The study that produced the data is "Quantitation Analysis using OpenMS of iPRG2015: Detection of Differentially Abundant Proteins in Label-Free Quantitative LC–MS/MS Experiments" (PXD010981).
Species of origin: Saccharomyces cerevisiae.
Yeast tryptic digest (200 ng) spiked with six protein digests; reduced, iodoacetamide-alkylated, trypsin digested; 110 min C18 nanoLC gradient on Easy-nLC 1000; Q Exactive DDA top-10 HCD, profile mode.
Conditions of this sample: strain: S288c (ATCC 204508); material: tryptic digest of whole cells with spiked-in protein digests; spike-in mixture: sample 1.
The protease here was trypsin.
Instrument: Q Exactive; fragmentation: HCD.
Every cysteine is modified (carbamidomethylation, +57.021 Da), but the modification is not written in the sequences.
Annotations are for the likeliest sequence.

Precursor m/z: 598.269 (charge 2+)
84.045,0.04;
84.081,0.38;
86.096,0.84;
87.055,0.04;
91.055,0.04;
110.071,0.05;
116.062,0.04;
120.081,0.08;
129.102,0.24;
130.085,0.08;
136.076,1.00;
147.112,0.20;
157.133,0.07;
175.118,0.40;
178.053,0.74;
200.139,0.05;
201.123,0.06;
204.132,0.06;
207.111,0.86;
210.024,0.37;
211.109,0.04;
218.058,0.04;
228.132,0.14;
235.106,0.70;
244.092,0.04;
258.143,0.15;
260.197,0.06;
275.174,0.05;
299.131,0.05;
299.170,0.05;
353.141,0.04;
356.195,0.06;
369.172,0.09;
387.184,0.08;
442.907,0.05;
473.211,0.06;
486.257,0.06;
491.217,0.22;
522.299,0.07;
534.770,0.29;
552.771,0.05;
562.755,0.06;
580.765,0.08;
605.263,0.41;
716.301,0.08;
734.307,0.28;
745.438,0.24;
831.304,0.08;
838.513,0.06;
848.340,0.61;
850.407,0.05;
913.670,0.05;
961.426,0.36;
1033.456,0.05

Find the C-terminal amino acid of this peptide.
Arginine (R)

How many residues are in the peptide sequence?
The peptide has 10 residues.

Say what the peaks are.
immonium E-H2O 84.045, immonium L/I 86.096, immonium N 87.055, immonium Y 136.076, y1 175.118, int. LN-CO 200.139, a2 207.111, int. LN 228.132, b2 235.106, int. NE 244.092, int. ALN 299.170, y4-H2O 473.211, y4 491.217, y5 605.263, y6 734.307, y7 848.340, y8 961.426

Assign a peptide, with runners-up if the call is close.
YALNENSNDR
ID confidence: secure, 99%